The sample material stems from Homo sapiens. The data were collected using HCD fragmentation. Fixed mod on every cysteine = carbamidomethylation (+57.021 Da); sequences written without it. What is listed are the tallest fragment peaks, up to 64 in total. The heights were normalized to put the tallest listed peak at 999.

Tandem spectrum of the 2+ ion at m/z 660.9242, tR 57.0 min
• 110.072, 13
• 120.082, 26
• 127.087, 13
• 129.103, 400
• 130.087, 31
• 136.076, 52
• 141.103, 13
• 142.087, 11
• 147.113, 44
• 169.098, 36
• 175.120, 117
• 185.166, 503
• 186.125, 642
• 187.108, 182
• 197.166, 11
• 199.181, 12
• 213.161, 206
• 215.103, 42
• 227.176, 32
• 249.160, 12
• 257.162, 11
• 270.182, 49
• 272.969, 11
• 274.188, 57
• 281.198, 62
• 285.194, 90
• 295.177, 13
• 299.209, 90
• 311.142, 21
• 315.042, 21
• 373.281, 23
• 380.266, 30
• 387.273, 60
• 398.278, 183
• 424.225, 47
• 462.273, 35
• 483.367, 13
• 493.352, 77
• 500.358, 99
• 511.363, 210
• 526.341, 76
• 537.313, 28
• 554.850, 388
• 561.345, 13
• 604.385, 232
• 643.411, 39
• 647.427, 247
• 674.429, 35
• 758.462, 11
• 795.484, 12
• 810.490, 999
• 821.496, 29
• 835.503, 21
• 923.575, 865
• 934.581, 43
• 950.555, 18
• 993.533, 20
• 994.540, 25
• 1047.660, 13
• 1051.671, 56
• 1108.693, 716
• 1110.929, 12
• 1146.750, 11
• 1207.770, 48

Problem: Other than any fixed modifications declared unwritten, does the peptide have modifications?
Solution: No, nothing to report.

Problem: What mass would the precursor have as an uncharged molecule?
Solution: It comes to 1319.834 Da, via (m/z − 1.00728) × 2.

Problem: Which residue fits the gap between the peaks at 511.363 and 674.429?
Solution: It works out to 163.066, which fits tyrosine (Y) (residue mass 163.063).

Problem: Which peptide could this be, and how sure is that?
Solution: {"IVGKIYFLLVR": "99%"}

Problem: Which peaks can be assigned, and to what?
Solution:
  810.490 y6
  923.575 y7
  1108.693 y9
  186.125 internal GK
  185.166 a2
  554.850 y9++
  647.427 y5
  604.385 y10++
  511.363 b5
  213.161 b2
  398.278 b4
  175.120 y1
  500.358 y4
  299.209 internal GKI
  285.194 internal VGK
  493.352 b5-H2O
  526.341 y8++
  387.273 y3
  274.188 y2
  1051.671 y8
  136.076 immonium Y
  270.182 b3
  1207.770 y10
  424.225 internal IYF
  934.581 b8
  462.273 internal GKIY
  674.429 b6
  227.176 internal LL
  380.266 b4-H2O
  821.496 b7
  537.313 internal IYFL
  120.082 immonium F
  311.142 internal YF
  483.367 a5
  1047.660 b9
  199.181 internal LL-CO
  257.162 y2-NH3

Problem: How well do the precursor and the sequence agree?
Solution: Calc. m/z 660.9237, error +0.7 ppm.